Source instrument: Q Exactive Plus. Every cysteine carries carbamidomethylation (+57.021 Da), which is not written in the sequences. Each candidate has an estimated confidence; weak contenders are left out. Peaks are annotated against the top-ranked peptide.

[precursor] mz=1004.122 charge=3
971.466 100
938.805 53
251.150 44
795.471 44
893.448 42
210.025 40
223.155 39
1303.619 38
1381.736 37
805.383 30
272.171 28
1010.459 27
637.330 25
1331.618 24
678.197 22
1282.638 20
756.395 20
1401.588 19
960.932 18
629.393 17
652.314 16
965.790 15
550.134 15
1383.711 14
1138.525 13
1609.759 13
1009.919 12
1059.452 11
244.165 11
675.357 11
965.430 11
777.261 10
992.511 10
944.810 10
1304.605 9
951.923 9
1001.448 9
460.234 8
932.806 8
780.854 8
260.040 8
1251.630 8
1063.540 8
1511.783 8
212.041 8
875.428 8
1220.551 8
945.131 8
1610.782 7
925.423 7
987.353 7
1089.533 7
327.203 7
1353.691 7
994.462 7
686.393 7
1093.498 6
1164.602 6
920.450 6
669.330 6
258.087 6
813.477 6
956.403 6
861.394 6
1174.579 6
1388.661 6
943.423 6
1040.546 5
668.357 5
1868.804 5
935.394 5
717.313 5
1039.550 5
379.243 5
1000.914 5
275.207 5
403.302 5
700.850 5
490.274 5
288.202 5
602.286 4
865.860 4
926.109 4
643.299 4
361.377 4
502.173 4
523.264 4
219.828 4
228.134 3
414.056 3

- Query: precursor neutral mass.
  In daltons, 3009.344, from (m/z − 1.00728) × 3.

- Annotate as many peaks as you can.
  223.155  a2
251.150  b2
258.087  PC internal
275.207  y2
379.243  b3
403.302  y3
490.274  b4-H2O
523.264  b9-H3PO4++
629.393  y5
637.330  b5
652.314  b11-H3PO4++
756.395  y14-H3PO4++
780.854  b13-H3PO4++
795.471  y7-H3PO4
805.383  y14++
861.394  y15-NH3++
875.428  y7-H2O
893.448  y7
925.423  b16-H3PO4++
960.932  b17-H3PO4++
971.466  precursor-H3PO4+++
992.511  y8
1000.914  b17-H2O++
1009.919  b17++
1010.459  b18-H3PO4++
1059.452  b18++
1063.540  y9
1138.525  y20-H3PO4++
1164.602  y10
1174.579  b10-H3PO4
1251.630  y11
1303.619  b11-H3PO4
1304.605  b11-H3PO4 isotope
1331.618  y23-H3PO4++
1401.588  b11
1511.783  y14-H3PO4
1609.759  y14
1610.782  y14 isotope

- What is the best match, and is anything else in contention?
  HIKEEPLS(+79.97)EEEPCTSTAVPS(+79.97)PEKKK
ID confidence: confident
Also possible: none in contention

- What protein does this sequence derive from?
  Nucleolar protein 58 (Nop58, Q6DFW4), residues 502 to 526.

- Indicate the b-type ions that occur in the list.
  b2, b3, b5, b11, b17 and b18.